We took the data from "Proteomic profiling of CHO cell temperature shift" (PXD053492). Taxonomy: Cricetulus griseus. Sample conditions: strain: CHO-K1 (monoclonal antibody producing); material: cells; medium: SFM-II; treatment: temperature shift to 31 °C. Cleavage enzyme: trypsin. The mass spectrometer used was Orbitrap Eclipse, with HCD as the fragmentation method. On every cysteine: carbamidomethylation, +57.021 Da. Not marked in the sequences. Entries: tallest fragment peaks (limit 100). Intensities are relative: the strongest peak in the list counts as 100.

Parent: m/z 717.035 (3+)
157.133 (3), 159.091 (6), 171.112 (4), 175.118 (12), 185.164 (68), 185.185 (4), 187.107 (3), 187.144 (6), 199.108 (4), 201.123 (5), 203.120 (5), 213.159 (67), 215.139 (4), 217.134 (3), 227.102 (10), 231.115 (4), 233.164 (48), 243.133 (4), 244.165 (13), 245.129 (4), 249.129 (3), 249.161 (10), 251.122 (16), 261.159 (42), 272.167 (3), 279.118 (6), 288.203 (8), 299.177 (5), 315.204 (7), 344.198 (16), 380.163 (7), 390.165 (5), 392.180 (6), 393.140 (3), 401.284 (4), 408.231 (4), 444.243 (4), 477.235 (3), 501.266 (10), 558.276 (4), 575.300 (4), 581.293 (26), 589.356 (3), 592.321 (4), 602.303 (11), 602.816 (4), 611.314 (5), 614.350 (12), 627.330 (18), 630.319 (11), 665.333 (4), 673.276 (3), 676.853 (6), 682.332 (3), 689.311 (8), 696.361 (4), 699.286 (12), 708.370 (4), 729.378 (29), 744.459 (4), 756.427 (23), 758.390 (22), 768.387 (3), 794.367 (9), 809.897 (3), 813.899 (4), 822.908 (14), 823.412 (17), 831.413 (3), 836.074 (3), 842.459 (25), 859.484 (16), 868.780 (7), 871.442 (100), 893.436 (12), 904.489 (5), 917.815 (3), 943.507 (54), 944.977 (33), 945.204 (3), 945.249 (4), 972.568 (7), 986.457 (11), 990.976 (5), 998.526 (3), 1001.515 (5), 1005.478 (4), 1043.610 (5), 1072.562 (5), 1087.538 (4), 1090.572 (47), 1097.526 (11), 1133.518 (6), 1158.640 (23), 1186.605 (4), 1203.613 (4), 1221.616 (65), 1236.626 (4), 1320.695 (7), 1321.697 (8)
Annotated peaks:
175.118 y1
233.164 a2
261.159 b2
288.203 y2
390.165 internal-PEY
392.180 internal-EYV
401.284 y3
408.231 b3
581.293 y14+++
627.330 y10++
630.319 y15+++
676.853 y11++
756.427 y6
758.390 y12++
813.899 y13-H2O++
822.908 y13++
823.412 y13++ 13C
871.442 y7
944.977 y15++
1001.515 y16++
1236.626 y10-NH3
Interpretation: FLFPEYVPERDPEELLR (firm)
PTMs: none | Formula: C101H149N23O29 | Explained intensity: 34% | Backbone bonds with an ion: 12 of 16 | Neutral mass: 2148.083 Da | Order not fixed by the main ion series: P8-R10, P12-E14
Probably mixed in: IVMFTIDIGEAPK (2+), giving b2 213.159, y2 244.165, y3 315.204, b3 344.198, y4 444.243, y5 501.266, y6 614.350, y7 729.378, y8 842.459, y9 943.507, y10 1090.572, y11 1221.616